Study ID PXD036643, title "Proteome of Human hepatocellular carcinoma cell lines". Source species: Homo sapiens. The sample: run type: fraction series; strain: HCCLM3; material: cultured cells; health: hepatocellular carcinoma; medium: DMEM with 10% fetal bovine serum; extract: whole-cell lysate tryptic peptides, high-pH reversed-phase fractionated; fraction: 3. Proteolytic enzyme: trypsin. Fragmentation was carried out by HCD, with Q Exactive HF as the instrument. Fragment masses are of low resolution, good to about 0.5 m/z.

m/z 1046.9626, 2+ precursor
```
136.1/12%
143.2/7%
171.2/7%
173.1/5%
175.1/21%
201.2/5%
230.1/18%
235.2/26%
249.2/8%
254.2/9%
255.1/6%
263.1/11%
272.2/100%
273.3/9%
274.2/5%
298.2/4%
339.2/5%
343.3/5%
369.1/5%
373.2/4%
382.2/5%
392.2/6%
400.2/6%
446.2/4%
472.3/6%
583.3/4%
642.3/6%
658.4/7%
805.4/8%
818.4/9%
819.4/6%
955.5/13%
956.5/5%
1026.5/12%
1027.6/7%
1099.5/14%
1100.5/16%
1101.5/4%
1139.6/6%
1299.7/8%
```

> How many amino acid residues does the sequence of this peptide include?
A total of 17 residues.

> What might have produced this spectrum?
DFEADDTC[+57.0215]LAHC[+57.0215]WVVVR
Match confidence: 0.99

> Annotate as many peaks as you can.
- 175.1: y1+
- 235.2: a2+
- 263.1: b2+
- 274.2: y2+
- 373.2: y3+
- 392.2: b3+
- 446.2: b4-NH3+
- 472.3: y4+
- 658.4: y5+
- 818.4: y6+
- 819.4: y6+ iso1
- 955.5: y7+
- 956.5: y7+ iso1
- 1026.5: y8+
- 1027.6: y8+ iso1
- 1139.6: y9+
- 1299.7: y10+

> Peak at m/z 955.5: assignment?
What appears at m/z 955.5 is y7+, namely the last 7 residues (HCWVVVR), charge 1+.

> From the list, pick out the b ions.
b2 and b3.

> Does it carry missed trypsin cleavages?
No site was missed.

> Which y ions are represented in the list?
y1, y2, y3, y4, y5, y6, y7, y8, y9 and y10.